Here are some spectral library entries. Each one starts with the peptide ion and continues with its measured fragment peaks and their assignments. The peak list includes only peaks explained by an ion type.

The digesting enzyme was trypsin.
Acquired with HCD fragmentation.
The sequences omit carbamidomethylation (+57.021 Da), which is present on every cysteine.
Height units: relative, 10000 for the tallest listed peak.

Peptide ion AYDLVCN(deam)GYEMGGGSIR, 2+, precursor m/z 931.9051
350.133   10000 b3,
1301.530   9131 y12,
1026.469   4253 y10,
1141.500   3420 y11,
207.112   1284 a2,
175.119   1209 y1,
1400.586   1180 y13,
279.098   967 int(YD),
463.219   911 b4,
677.344   837 y7,
173.128   566 int(SI-CO),
235.107   536 b2,
229.118   530 int(DL),
201.123   494 int(SI)
Confidence: 0.99

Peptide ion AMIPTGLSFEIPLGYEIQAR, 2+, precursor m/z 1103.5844
1046.563   10000 y9,
1523.794   3071 y13 13C,
1522.790   2998 y13,
1159.645   2009 y10,
1288.691   1702 y11,
1891.002   1696 y17,
1435.759   1613 y12,
203.085   1389 b2,
369.214   1307 int(IPTG),
256.129   975 int(PTG),
836.426   915 y7,
946.501   795 y17++ 13C,
571.291   772 b6,
1692.897   681 y15,
487.298   611 y4,
945.999   601 y17++,
456.247   589 int(PTGLS),
1635.874   559 y14,
238.118   536 int(PTG-H2O),
175.090   533 a2,
1029.540   520 y9-NH3,
616.342   509 y5,
1793.946   472 y16,
374.213   424 y3,
199.108   344 int(PT),
684.374   327 b7,
175.119   278 y1,
779.404   257 y6,
316.169   254 b3,
364.151   231 int(SFE),
560.274   225 int(PLGYE),
171.112   222 int(GL),
656.380   218 a7,
949.511   214 y8,
246.156   208 y2,
534.258   186 int(YEIQ),
603.314   179 int(PTGLSF),
1028.556   166 y9-H2O,
553.278   164 b6-H2O,
181.097   153 int(PT-H2O)
Confidence: 0.99